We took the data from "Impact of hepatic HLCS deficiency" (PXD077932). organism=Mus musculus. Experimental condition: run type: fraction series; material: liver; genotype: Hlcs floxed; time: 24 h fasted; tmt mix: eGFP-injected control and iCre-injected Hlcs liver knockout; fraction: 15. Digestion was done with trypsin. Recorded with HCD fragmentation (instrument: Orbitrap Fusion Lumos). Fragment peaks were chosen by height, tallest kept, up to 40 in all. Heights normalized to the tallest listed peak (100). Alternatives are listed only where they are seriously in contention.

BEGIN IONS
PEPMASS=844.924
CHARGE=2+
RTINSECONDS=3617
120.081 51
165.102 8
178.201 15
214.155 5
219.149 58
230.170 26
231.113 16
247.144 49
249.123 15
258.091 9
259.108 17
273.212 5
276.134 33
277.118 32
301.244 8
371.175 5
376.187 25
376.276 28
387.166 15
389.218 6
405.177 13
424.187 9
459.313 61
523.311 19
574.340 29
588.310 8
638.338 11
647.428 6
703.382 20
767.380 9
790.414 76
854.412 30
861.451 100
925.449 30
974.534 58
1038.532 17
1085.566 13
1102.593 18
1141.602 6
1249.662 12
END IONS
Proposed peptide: VFEFQLASEDM[+15.9949]K[+229.1629]
Match probability: 0.99
Mods: oxidation on M11 and a TMT 6/10/11-plex tag on K12
Molecular formula: C73[13C]4H118N15[15N]O24S
Bond coverage: 9 of 11
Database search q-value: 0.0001
From protein: 3-alpha-hydroxysteroid dehydrogenase type 1 (Akr1c14, Q91WT7)
Protein positions: 283-294
Precursor neutral mass: 1687.833 Da
Stretches of unproven order: V1-F2, F4-Q5
Peak identities: 376.276 = y1 +K[+229.1629], 523.311 = y2 +M[+15.9949], 638.338 = y3 +D, 767.380 = y4 +E, 854.412 = y5 +S, 925.449 = y6 +A, 1038.532 = y7 +L, 247.144 = b2 +VF, 376.187 = b3 +E, 459.313 = y2-CH4SO, 574.340 = y3-CH4SO, 703.382 = y4-CH4SO, 790.414 = y5-CH4SO, 861.451 = y6-CH4SO, 974.534 = y7-CH4SO, 1102.593 = y8-CH4SO, 1249.662 = y9-CH4SO, 219.149 = a2, 387.166 = internal-EFQ-H2O, 389.218 = internal-FQL, 405.177 = internal-EFQ, 424.187 = internal-FEF, 120.081 = F immonium, 230.170 = cleaved tag